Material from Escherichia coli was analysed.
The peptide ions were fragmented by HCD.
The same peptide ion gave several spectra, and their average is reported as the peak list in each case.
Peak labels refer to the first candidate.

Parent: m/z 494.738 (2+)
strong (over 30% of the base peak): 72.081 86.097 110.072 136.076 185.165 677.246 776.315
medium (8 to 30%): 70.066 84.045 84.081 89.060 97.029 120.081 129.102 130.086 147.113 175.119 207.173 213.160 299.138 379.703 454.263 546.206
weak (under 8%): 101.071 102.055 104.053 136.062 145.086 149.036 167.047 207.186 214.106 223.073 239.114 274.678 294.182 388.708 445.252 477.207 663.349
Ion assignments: immonium V 72.081, immonium L/I 86.097, immonium M 104.053, immonium Y 136.076, y1 175.119, a2 185.165, b2 213.160, y4 546.206, y5 677.246, y6 776.315
Proposed sequence: VLVMY[Phospho]AGR
Match probability: 99%
Other candidates: none close
Mods: phosphorylation on Y5; Formula: C41H70N11O13PS; Monoisotopic mass: 987.4613 Da; Protein match: Oligopeptide transport ATP-binding protein OppD (oppD, P76027); Taxon: Escherichia coli; Stretches of unproven order: V1-L2, Y5-G7